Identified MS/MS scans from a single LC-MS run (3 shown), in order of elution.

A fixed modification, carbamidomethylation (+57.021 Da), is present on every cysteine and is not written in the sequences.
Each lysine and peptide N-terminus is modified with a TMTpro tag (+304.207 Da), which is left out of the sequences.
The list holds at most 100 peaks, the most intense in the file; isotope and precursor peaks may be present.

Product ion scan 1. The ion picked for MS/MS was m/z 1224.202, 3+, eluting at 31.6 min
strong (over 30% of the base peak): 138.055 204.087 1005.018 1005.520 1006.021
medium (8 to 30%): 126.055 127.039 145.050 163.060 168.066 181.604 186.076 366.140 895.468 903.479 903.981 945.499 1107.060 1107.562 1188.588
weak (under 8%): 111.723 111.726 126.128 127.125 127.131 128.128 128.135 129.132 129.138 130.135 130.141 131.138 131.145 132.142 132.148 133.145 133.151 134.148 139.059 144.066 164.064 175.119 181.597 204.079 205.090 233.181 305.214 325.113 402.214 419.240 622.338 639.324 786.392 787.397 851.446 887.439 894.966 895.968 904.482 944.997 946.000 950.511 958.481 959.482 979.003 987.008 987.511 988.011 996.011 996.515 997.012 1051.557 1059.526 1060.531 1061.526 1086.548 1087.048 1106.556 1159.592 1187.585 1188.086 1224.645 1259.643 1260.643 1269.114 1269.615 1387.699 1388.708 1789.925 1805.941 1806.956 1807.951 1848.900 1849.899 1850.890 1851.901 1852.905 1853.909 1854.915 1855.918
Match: N(+1864.63)QTVTATFGYPFR
Assignment confidence: good
Modified residues: an N-glycan of composition HexNAc2Hex9 on N1
Monoisotopic mass: 3669.5774 Da
Matched intensity: 67%
Taxon: Mus musculus
Measured neutral mass: 3669.584 Da
Identified fragments: 1005.520 -> Y1++ isotope, 1005.018 -> Y1++, 1006.021 -> Y1++ 2nd isotope, 204.087 -> HexNAc oxonium, 138.055 -> HexNAc fragment oxonium, 168.066 -> HexNAc-2H2O oxonium, 1107.060 -> Y2++ isotope, 186.076 -> HexNAc-H2O oxonium, 1107.562 -> Y2++ 2nd isotope, 366.140 -> HexHexNAc oxonium, 1188.588 -> Y3++ 2nd isotope, 903.479 -> Y0++, 1188.086 -> Y3++ isotope, 1106.556 -> Y2++, 1059.526 -> y9, 419.240 -> y3, 132.148 -> tag reporter, 133.145 -> tag reporter, 1806.956 -> Y0 isotope, 132.142 -> tag reporter, 128.135 -> tag reporter, 133.151 -> tag reporter, 127.131 -> tag reporter, 129.132 -> tag reporter, 131.138 -> tag reporter, 128.128 -> tag reporter, 131.145 -> tag reporter, 639.324 -> y5, 134.148 -> tag reporter, 1060.531 -> y9 isotope, 402.214 -> y3-NH3, 130.141 -> tag reporter, 139.059 -> HexNAc fragment oxonium isotope, 1187.585 -> Y3++, 144.066 -> HexNAc fragment oxonium, 205.090 -> HexNAc oxonium isotope, 887.439 -> y7, 129.138 -> tag reporter, 127.125 -> tag reporter, 786.392 -> y6, 130.135 -> tag reporter, 126.128 -> tag reporter, 1805.941 -> Y0, 1807.951 -> Y0 2nd isotope, 1260.643 -> y11 isotope, 959.482 -> y8 isotope, 1259.643 -> y11, 787.397 -> y6 isotope, 1061.526 -> y9 2nd isotope, 958.481 -> y8, 305.214 -> cleaved tag, 175.119 -> y1

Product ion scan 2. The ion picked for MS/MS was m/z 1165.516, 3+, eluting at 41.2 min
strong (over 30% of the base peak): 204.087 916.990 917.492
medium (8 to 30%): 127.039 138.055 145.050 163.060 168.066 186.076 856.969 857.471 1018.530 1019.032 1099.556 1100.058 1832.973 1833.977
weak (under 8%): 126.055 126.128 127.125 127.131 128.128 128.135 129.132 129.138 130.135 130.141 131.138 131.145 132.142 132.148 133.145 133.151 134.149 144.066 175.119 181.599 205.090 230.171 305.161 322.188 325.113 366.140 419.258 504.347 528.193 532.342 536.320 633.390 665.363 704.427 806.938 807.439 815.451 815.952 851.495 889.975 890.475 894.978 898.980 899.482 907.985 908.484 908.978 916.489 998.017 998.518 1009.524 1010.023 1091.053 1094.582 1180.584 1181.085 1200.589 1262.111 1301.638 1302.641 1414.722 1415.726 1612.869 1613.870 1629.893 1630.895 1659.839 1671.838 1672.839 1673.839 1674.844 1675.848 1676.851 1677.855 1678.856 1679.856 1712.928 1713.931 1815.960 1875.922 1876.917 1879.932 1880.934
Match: NITAFNETLFR with an N-glycan of composition HexNAc2Hex9 (+1864.634 Da); the site is not settled
Assignment confidence: good
Measured neutral mass: 3493.526 Da
Identified fragments: 916.990 -> Y1++, 917.492 -> Y1++ isotope, 204.087 -> HexNAc oxonium, 138.055 -> HexNAc fragment oxonium, 1019.032 -> Y2++ isotope, 1018.530 -> Y2++, 1100.058 -> Y3++ isotope, 1832.973 -> Y1, 1833.977 -> Y1 isotope, 1099.556 -> Y3++, 168.066 -> HexNAc-2H2O oxonium, 186.076 -> HexNAc-H2O oxonium, 815.451 -> Y0++, 1181.085 -> Y4++ isotope, 366.140 -> HexHexNAc oxonium, 815.952 -> Y0++ isotope, 419.258 -> b1, 1180.584 -> Y4++, 536.320 -> y4, 532.342 -> b2, 129.132 -> tag reporter, 134.149 -> tag reporter, 127.131 -> tag reporter, 131.138 -> tag reporter, 704.427 -> b4, 128.128 -> tag reporter, 128.135 -> tag reporter, 131.145 -> tag reporter, 130.141 -> tag reporter, 132.142 -> tag reporter, 127.125 -> tag reporter, 133.151 -> tag reporter, 1629.893 -> Y0, 133.145 -> tag reporter, 129.138 -> tag reporter, 633.390 -> b3, 132.148 -> tag reporter, 126.128 -> tag reporter, 130.135 -> tag reporter, 144.066 -> HexNAc fragment oxonium, 205.090 -> HexNAc oxonium isotope, 175.119 -> y1, 851.495 -> b5, 1630.895 -> Y0 isotope, 322.188 -> y2, 504.347 -> a2, 665.363 -> y5, 528.193 -> Hex2HexNAc oxonium, 1094.582 -> b7, 305.161 -> y2-NH3

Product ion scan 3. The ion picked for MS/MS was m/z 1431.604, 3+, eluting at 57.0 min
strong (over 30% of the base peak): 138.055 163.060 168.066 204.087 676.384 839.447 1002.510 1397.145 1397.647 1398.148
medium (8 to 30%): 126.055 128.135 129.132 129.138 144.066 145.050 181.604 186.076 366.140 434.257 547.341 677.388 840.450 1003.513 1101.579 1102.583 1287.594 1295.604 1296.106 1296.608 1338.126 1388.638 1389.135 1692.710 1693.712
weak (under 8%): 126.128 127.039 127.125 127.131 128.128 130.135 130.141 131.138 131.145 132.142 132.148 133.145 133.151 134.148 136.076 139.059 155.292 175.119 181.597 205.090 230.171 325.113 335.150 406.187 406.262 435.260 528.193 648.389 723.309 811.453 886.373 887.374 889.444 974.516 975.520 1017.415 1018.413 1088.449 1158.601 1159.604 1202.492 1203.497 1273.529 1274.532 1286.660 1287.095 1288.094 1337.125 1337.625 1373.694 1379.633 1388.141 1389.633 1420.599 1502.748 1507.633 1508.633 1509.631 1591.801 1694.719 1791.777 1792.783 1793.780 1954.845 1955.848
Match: ELEYFVGQSFANAM(+15.99)YN(+1702.58)ACR
Assignment confidence: good
Modified residues: oxidation on M14 and an N-glycan of composition HexNAc2Hex8 on N16
Monoisotopic mass: 4291.7766 Da
Matched intensity: 64%
Taxon: Mus musculus
Measured neutral mass: 4291.790 Da
Identified fragments: 204.087 -> HexNAc oxonium, 1397.647 -> Y1++ isotope, 138.055 -> HexNAc fragment oxonium, 1398.148 -> Y1++ 2nd isotope, 1397.145 -> Y1++, 676.384 -> b3, 839.447 -> b4, 168.066 -> HexNAc-2H2O oxonium, 434.257 -> b1, 1296.106 -> Y0++ isotope, 186.076 -> HexNAc-H2O oxonium, 1296.608 -> Y0++ 2nd isotope, 547.341 -> b2, 129.132 -> tag reporter, 366.140 -> HexHexNAc oxonium, 840.450 -> b4 isotope, 1295.604 -> Y0++, 128.135 -> tag reporter, 677.388 -> b3 isotope, 129.138 -> tag reporter, 144.066 -> HexNAc fragment oxonium, 128.128 -> tag reporter, 134.148 -> tag reporter, 130.135 -> tag reporter, 132.142 -> tag reporter, 127.131 -> tag reporter, 133.145 -> tag reporter, 132.148 -> tag reporter, 205.090 -> HexNAc oxonium isotope, 136.076 -> Y immonium, 131.145 -> tag reporter, 127.125 -> tag reporter, 130.141 -> tag reporter, 133.151 -> tag reporter, 126.128 -> tag reporter, 811.453 -> a4, 131.138 -> tag reporter, 335.150 -> y2, 175.119 -> y1, 139.059 -> HexNAc fragment oxonium isotope, 406.187 -> y3, 648.389 -> a3, 406.262 -> a1, 435.260 -> b1 isotope, 528.193 -> Hex2HexNAc oxonium

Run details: Source organism: Mus musculus. The study develops a luminescence-based high-throughput assay for GLUT4 translocation and identifies a small-molecule insulin sensitizer that acts through Unc119 proteins, independently of PPAR. Proteomics samples were TMTpro 16-plex labelled, pooled and fractionated, so each run holds a mix of conditions. Sample conditions: multiplex: pooled TMTpro-16plex channels of mixed experimental conditions. Proteins were cut into peptides with trypsin. How were the spectra acquired? On Orbitrap Eclipse, using HCD.